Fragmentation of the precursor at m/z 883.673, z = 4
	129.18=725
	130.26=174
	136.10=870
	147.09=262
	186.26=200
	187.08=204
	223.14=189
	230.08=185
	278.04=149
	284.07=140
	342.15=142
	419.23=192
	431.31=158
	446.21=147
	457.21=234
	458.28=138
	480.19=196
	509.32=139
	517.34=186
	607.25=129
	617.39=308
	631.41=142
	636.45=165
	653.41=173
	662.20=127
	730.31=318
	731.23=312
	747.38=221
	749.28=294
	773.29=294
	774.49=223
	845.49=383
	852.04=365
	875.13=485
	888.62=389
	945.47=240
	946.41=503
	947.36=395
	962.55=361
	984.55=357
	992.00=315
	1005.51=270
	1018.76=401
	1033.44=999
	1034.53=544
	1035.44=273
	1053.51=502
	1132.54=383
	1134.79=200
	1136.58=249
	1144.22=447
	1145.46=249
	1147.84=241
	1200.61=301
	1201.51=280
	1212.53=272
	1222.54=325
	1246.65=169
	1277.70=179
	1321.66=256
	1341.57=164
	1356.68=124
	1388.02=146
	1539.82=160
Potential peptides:
* STLKEDVGDEGEEEKEFISYNVSTDIHYGLK: secure
Molecular formula: C154H235N37O58 | Explained intensity: 42% | Cleavages seen: 15 of 30 | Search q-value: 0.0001 | Precursor neutral mass: 3530.663 Da | Order not fixed by the main ion series: S1-E5, D6-V7, G8-D9, E10-E12, E13-E16, F17-I18, S19-Y20, Y28-L30
Ions assigned:
	129.18=725 [unassigned]
	130.26=174 [unassigned]
	136.10=870 [imm. Y]
	147.09=262 [y(1)]
	186.26=200 [unassigned]
	187.08=204 [unassigned]
	223.14=189 [unassigned]
	230.08=185 [unassigned]
	278.04=149 [unassigned]
	284.07=140 [b(3)-H2O]
	342.15=142 [unassigned]
	419.23=192 [unassigned]
	431.31=158 [unassigned]
	446.21=147 [unassigned]
	457.21=234 [unassigned]
	458.28=138 [unassigned]
	480.19=196 [y(4)]
	509.32=139 [unassigned]
	517.34=186 [y(9)++]
	607.25=129 [unassigned]
	617.39=308 [y(5)]
	631.41=142 [unassigned]
	636.45=165 [unassigned]
	653.41=173 [unassigned]
	662.20=127 [unassigned]
	730.31=318 [y(6)]
	731.23=312 [unassigned]
	747.38=221 [unassigned]
	749.28=294 [y(13)++]
	773.29=294 [b(7)]
	774.49=223 [unassigned]
	845.49=383 [y(7)]
	852.04=365 [unassigned]
	875.13=485 [unassigned]
	888.62=389 [b(16)++]
	945.47=240 [b(9)]
	946.41=503 [y(8)]
	947.36=395 [unassigned]
	962.55=361 [unassigned]
	984.55=357 [unassigned]
	992.00=315 [y(26)+++]
	1005.51=270 [unassigned]
	1018.76=401 [b(18)++]
	1033.44=999 [y(9)]
	1034.53=544 [y(9) isotope]
	1035.44=273 [unassigned]
	1053.51=502 [unassigned]
	1132.54=383 [y(10)]
	1134.79=200 [unassigned]
	1136.58=249 [y(19)++]
	1144.22=447 [unassigned]
	1145.46=249 [unassigned]
	1147.84=241 [unassigned]
	1200.61=301 [b(21)++]
	1201.51=280 [unassigned]
	1212.53=272 [unassigned]
	1222.54=325 [unassigned]
	1246.65=169 [y(11)]
	1277.70=179 [unassigned]
	1321.66=256 [unassigned]
	1341.57=164 [unassigned]
	1356.68=124 [unassigned]
	1388.02=146 [unassigned]
	1539.82=160 [unassigned]

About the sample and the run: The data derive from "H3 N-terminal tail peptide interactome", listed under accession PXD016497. The analysed material came from Xenopus laevis. Conditions of this sample: material: egg extract; extract: biotinylated H3.3 N-terminal tail peptide pull-down, streptavidin beads. Enzyme used for proteolysis: trypsin. Fragmentation was carried out by HCD, with Orbitrap Fusion as the instrument. Fragment tolerance: 0.5 m/z.